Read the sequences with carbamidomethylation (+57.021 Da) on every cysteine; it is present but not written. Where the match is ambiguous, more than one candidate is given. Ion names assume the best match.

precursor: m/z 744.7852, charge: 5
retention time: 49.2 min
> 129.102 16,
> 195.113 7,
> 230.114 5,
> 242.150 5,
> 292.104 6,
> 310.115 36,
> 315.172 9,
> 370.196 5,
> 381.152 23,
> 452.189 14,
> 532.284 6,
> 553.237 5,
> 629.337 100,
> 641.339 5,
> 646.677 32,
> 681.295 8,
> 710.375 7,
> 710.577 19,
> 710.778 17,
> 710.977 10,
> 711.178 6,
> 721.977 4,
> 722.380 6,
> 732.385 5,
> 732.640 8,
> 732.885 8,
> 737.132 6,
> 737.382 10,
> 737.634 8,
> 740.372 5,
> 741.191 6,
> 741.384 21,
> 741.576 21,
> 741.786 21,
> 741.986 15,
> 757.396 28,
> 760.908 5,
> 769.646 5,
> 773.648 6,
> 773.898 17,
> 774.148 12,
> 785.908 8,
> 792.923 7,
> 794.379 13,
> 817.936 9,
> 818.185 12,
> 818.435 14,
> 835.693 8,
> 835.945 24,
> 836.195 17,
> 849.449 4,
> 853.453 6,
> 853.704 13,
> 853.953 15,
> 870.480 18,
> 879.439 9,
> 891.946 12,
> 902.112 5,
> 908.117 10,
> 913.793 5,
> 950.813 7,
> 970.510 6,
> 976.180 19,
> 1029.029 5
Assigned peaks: 532.284 y6; 629.337 y7 +P; 315.172 y7²⁺; 757.396 y8 +Q; 870.480 y9 +L; 646.677 y19³⁺; 976.180 y30³⁺; 710.375 y36⁵⁺; 310.115 b3 +DGH; 381.152 b4 +A; 452.189 b5 +A; 553.237 b6 +T; 681.295 b7 +Q; 794.379 b8 +I; 785.908 b17²⁺; 891.946 b19²⁺ +PD; 908.117 b28³⁺; 950.813 b29³⁺ +K; 230.114 y3-H2O; 740.372 y8-NH3; 370.196 y8-H2O²⁺; 853.453 y9-NH3; 292.104 b3-H2O; 741.384 parent-NH3⁵⁺; 242.150 int(QI); 710.577 y36⁵⁺ M+1; 710.778 y36⁵⁺ M+2; 710.977 y36⁵⁺ M+3
Rank 1: DGHAATQIPARPVGAAGPDTPERPASNSKLQPGARASA, probability 0.90
Error: +0.2 ppm; Bond coverage: 14 of 37; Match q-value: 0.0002; Protein: Fibrosin-1-like protein isoform X1 (LOC113498910, A0A7E5W377)

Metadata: Species sampled: Trichoplusia ni. Conditions of this sample: strain: High Five cells; material: purified recombinant human UBR4/KCMF1/CALM1 complex with copurified insect proteins; extract: HisTrap affinity and size-exclusion purification. Proteolysis was carried out with Asp-N. Instrument: Orbitrap Exploris 480, HCD.